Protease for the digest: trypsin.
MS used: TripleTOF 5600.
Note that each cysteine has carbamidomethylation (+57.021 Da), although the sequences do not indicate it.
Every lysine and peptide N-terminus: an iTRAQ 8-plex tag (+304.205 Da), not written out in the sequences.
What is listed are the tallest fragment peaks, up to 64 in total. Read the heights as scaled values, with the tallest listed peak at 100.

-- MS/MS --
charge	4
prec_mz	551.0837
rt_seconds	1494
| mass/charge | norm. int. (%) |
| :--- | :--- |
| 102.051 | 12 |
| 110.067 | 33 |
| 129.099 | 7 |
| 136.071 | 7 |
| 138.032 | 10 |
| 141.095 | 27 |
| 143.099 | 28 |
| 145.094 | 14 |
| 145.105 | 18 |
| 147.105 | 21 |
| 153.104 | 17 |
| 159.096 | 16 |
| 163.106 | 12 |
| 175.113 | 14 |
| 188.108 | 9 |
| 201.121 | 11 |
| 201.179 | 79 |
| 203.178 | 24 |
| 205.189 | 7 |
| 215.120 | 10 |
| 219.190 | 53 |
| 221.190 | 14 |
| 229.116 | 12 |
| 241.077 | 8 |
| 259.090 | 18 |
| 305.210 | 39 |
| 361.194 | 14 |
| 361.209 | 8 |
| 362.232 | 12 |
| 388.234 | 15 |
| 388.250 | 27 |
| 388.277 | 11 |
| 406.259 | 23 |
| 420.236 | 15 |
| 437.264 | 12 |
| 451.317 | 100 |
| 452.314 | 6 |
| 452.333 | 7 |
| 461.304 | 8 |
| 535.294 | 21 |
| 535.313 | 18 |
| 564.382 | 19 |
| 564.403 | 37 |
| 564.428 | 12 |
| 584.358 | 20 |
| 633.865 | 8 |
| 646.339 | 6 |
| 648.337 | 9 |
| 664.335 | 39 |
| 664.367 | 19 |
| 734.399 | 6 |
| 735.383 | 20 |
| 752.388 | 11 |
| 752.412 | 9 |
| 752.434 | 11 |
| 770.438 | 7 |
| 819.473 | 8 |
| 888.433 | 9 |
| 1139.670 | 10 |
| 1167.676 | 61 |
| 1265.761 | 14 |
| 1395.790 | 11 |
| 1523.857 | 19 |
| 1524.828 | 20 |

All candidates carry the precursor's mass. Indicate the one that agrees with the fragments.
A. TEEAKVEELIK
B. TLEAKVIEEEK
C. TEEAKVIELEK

A; TEEAKVEELIK.

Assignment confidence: 99%
Fragment matches: whole tag at 305.210 | b1 at 406.259 | y1 at 451.317 | b2 at 535.294 | y2 at 564.403 | b3-H2O at 646.339 | b3 at 664.335 | b4 at 735.383 | b9^2 at 819.473 | b5 at 1167.676 | b7 at 1395.790 | b8 at 1524.828